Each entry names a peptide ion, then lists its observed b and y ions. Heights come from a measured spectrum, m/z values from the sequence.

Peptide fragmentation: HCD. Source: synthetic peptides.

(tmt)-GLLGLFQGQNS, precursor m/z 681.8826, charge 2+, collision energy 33
```text
* (220.093, 21) <y2>
* (287.192, 2) <b1>
* (348.151, 3) <y3>
* (400.276, 10) <b2>
* (405.173, 5) <y4>
* (513.360, 17) <b3>
* (533.231, 3) <y5>
* (570.381, 34) <b4>
* (683.465, 100) <b5>
* (830.534, 61) <b6>
* (958.592, 41) <b7>
* (1015.614, 14) <b8>
* (1143.672, 15) <b9>
```

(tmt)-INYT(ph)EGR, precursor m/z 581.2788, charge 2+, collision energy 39
```text
* (175.119, 48) <y1>
* (232.140, 100) <y2>
* (343.254, 30) <b1>
* (361.183, 11) <y3>
* (457.297, 33) <b2>
* (620.361, 13) <b3>
```

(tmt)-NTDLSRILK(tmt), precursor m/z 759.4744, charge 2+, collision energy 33
```text
* (344.213, 17) <b1>
* (376.276, 52) <y1>
* (445.261, 6) <b2>
* (458.756, 9) <b6²⁺>
* (479.834, 100) <y6²⁺>
* (489.360, 13) <y2>
* (515.298, 4) <b7²⁺>
* (537.348, 7) <y7²⁺>
* (560.288, 69) <b3>
* (571.840, 16) <b8²⁺>
* (587.871, 8) <y8²⁺>
* (602.444, 14) <y3>
* (673.372, 7) <b4>
* (845.577, 8) <y5>
* (916.505, 9) <b6>
* (958.661, 42) <y6>
* (1029.589, 4) <b7>
* (1073.688, 5) <y7>
* (1142.673, 10) <b8>
* (1174.736, 12) <y8>
```

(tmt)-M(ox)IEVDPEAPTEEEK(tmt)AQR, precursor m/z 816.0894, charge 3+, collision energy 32
```text
* (175.119, 25) <y1>
* (303.178, 4) <y2>
* (366.240, 10) <y4²⁺>
* (374.215, 8) <y3>
* (377.206, 13) <b1>
* (430.761, 7) <y5²⁺>
* (490.290, 5) <b2>
* (495.283, 9) <y6²⁺>
* (610.328, 3) <y8²⁺>
* (619.332, 10) <b3>
* (658.854, 38) <y9²⁺>
* (694.373, 39) <y10²⁺>
* (718.401, 8) <b4>
* (731.473, 8) <y4>
* (758.894, 4) <y11²⁺>
* (807.420, 100) <y12²⁺>
* (833.428, 32) <b5>
* (860.515, 7) <y5>
* (864.934, 3) <y13²⁺>
* (989.558, 9) <y6>
* (1035.531, 2) <y16²⁺>
* (1059.523, 4) <b7>
* (1118.600, 7) <y7>
* (1130.560, 3) <b8>
* (1219.648, 8) <y8>
* (1316.701, 48) <y9>
* (1387.738, 13) <y10>
* (1457.703, 20) <b11>
* (1516.781, 3) <y11>
* (1613.833, 16) <y12>
* (1728.860, 2) <y13>
```

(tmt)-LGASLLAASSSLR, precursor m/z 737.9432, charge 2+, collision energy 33
```text
* (175.119, 77) <y1>
* (288.203, 12) <y2>
* (343.254, 100) <b1>
* (375.235, 7) <y3>
* (400.276, 26) <b2>
* (462.267, 6) <y4>
* (471.313, 44) <b3>
* (549.299, 11) <y5>
* (558.345, 29) <b4>
* (620.336, 18) <y6>
* (671.429, 59) <b5>
* (691.373, 40) <y7>
* (784.513, 51) <b6>
* (804.457, 34) <y8>
* (855.550, 32) <b7>
* (917.541, 22) <y9>
* (926.587, 25) <b8>
* (1004.573, 31) <y10>
* (1013.619, 14) <b9>
* (1075.611, 18) <y11>
* (1132.632, 87) <y12>
* (1187.683, 7) <b11>
* (1300.767, 7) <b12>
```

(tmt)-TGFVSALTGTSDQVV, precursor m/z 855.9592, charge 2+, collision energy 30
```text
* (118.086, 3) <y1>
* (217.155, 8) <y2>
* (331.218, 3) <b1>
* (345.213, 3) <y3>
* (535.308, 14) <b3>
* (634.376, 28) <b4>
* (721.408, 22) <b5>
* (792.445, 67) <b6>
* (905.529, 100) <b7>
* (1006.577, 53) <b8>
* (1063.599, 20) <b9>
* (1164.646, 23) <b10>
* (1251.678, 6) <b11>
* (1366.705, 16) <b12>
```

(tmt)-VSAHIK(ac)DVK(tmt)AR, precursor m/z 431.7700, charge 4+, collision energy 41
```text
* (175.119, 46) <y1>
* (246.156, 7) <y2>
* (302.211, 5) <y3²⁺>
* (312.687, 22) <b4²⁺>
* (351.745, 62) <y4²⁺>
* (369.229, 3) <b5²⁺>
* (409.258, 30) <y5²⁺>
* (413.257, 19) <y8³⁺>
* (416.271, 22) <b2>
* (454.282, 10) <b6²⁺>
* (487.308, 22) <b3>
* (493.641, 5) <b9³⁺>
* (494.311, 100) <y6²⁺>
* (511.795, 13) <b7²⁺>
* (550.853, 87) <y7²⁺>
* (619.383, 12) <y8²⁺>
* (624.367, 33) <b4>
* (654.901, 3) <y9²⁺>
* (702.482, 6) <y4>
* (737.451, 3) <b5>
* (817.509, 7) <y5>
* (987.615, 7) <y6>
* (1100.699, 3) <y7>
```

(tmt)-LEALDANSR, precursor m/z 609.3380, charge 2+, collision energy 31
```text
* (175.119, 12) <y1>
* (262.151, 1) <y2>
* (343.254, 17) <b1>
* (376.194, 1) <y3>
* (447.231, 100) <y4>
* (472.297, 19) <b2>
* (543.334, 13) <b3>
* (562.258, 4) <y5>
* (656.418, 13) <b4>
* (675.342, 2) <y6>
* (746.379, 17) <y7>
* (771.445, 94) <b5>
* (842.482, 15) <b6>
* (875.422, 23) <y8>
* (956.525, 11) <b7>
* (1043.557, 8) <b8>
```

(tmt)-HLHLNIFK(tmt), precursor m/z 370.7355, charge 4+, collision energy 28
```text
* (262.176, 3) <y2²⁺>
* (282.171, 3) <b5³⁺>
* (309.190, 27) <b3²⁺>
* (365.732, 19) <b4²⁺>
* (367.229, 3) <b1>
* (376.276, 73) <y1>
* (422.753, 100) <b5²⁺>
* (479.295, 14) <b6²⁺>
* (480.313, 5) <b2>
* (523.344, 13) <y2>
* (617.372, 3) <b3>
```

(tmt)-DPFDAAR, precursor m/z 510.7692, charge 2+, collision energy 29
```text
* (175.119, 35) <y1>
* (246.156, 2) <y2>
* (317.193, 100) <y3>
* (338.674, 1) <y6²⁺>
* (345.197, 90) <b1>
* (432.220, 2) <y4>
* (442.250, 2) <b2>
* (589.318, 6) <b3>
* (676.341, 99) <y6>
* (704.345, 97) <b4>
* (775.382, 22) <b5>
* (846.419, 19) <b6>
```